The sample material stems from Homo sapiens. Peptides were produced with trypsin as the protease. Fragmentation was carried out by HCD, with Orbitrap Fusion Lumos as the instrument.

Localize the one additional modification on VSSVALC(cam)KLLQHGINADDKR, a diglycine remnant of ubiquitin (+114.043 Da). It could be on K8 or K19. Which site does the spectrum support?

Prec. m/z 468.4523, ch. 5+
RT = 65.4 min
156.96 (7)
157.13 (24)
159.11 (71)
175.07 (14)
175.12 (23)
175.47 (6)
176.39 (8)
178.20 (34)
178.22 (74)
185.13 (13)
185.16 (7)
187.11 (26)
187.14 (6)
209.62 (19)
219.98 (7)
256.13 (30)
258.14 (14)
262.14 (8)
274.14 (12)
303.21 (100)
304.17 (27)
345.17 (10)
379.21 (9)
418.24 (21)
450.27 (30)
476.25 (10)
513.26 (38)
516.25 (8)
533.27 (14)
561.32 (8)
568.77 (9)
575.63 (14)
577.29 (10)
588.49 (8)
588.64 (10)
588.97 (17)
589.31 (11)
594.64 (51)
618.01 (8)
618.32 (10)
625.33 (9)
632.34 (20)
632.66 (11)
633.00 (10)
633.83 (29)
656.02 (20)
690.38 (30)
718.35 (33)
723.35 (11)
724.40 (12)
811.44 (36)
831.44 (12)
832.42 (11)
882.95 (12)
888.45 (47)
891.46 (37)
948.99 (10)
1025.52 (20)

Judged by y2 at 303.21, y9++ at 513.26 and y8 at 888.45, the fit is to K8 and not to K19. Localized to K8: VSSVALC(cam)K(gg)LLQHGINADDKR.

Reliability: confident, 99%
Ions assigned:
y1	175.12
y2	303.21
y3	418.24
y3++	209.62
y4	533.27
y6	718.35
y7	831.44
y8	888.45
y9	1025.52
y9++	513.26
y10++	577.29
y11++	633.83
y12++	690.38
y13++	811.44
y14++	891.46
y14+++	594.64
y15+++	632.34
y16+++	656.02
b2	187.11
b3	274.14
y10-NH3++	568.77
y11-NH3++	625.33
y14-NH3++	882.95
b3-H2O	256.13
a2	159.11
int. AL-CO	157.13
int. SS	175.07
int. AL	185.13
int. SVA	258.14
int. LQH	379.21